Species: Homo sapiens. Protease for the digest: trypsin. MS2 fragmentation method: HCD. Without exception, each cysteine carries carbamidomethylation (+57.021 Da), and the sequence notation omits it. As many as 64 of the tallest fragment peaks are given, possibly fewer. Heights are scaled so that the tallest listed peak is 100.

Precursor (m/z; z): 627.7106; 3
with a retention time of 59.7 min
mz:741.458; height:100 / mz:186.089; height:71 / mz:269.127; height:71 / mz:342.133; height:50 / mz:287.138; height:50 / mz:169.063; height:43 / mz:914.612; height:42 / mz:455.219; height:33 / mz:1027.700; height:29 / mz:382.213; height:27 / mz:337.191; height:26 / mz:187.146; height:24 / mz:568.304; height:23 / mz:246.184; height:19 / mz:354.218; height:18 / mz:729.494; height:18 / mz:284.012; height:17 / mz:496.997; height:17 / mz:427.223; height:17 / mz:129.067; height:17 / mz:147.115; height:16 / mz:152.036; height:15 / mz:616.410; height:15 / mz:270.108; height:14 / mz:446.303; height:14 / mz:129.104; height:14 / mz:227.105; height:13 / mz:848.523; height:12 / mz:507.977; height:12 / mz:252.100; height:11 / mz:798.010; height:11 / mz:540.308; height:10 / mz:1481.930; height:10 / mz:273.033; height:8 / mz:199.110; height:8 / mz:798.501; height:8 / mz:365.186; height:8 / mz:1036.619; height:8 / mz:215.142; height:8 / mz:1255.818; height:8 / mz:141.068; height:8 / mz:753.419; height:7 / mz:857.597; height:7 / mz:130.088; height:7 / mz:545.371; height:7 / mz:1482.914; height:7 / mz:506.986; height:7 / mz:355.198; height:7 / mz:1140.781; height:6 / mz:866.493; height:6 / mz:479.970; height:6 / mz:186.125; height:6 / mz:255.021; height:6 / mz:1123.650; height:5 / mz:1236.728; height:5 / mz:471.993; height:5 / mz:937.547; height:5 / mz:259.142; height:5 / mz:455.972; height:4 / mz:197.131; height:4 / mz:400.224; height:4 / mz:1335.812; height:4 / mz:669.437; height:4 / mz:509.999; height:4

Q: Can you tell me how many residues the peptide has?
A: 18 residues.

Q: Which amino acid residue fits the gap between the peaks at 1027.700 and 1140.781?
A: Gap of 113.081 observed, consistent with residue mass 113.084 for leucine or isoleucine (L/I).

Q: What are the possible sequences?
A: GQTIPEDILGKIAVSIVK (confidence 0.99)

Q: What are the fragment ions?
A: y1-H2O at 129.104; y1-NH3 at 130.088; y1 at 147.115; b2-NH3 at 169.063; b2 at 186.089; internal-GK at 186.125; internal-PE-CO at 199.110; y4-NH3^2 at 215.142; internal-PE at 227.105; y2 at 246.184; a3 at 259.142; b3-H2O at 269.127; b3 at 287.138; internal-PED at 342.133; b4-H2O at 382.213; b4 at 400.224; y4 at 446.303; internal-IPED at 455.219; y5 at 545.371; b11-NH3^2 at 568.304; y6 at 616.410; y7 at 729.494; y14^2 at 741.458; b15-NH3^2 at 753.419; y16^2 at 848.523; y8 at 857.597; y9 at 914.612; y10 at 1027.700; y11 at 1140.781; y12 at 1255.818

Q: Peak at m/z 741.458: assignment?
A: The signal at m/z 741.458 is annotated y14^2: the last 14 residues (PEDILGKIAVSIVK), charge 2+.